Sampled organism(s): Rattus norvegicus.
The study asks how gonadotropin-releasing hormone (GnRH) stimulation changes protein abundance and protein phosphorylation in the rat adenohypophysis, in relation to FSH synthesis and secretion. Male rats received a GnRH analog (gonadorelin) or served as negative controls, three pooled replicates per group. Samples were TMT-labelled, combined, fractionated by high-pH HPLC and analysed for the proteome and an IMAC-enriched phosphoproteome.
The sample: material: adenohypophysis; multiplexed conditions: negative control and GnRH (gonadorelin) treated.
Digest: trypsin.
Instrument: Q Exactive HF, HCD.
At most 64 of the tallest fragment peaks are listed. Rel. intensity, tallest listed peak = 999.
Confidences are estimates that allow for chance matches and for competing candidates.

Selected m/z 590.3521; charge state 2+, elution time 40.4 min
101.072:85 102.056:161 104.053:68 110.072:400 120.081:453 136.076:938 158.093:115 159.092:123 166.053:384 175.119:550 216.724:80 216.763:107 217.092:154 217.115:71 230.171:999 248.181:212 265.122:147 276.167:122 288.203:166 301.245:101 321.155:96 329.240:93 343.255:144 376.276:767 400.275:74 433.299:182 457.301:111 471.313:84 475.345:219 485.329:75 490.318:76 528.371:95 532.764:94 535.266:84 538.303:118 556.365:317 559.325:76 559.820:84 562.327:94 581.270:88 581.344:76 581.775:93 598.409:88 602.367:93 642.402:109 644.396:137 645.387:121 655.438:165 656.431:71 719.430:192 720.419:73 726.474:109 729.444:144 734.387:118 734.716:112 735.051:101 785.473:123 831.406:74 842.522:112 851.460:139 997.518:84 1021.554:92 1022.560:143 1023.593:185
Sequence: (+229.16)-VALESLYR 98%
Theoretical neutral mass: 1178.6862 Da
Error: +2.9 ppm
Cleavages seen: 6 of 7
Residues whose order the peaks leave open: L3-E4
Assignments: {"immonium E": 102.056, "immonium Y": 136.076, "y1-NH3": 158.093, "y1": 175.119, "tag ion": 230.171, "a1": 301.245, "y2-NH3": 321.155, "b1": 329.240, "b2": 400.275, "y4": 538.303, "parent-H2O++": 581.344, "b4": 642.402, "b5": 729.444, "b6": 842.522, "y7": 851.460}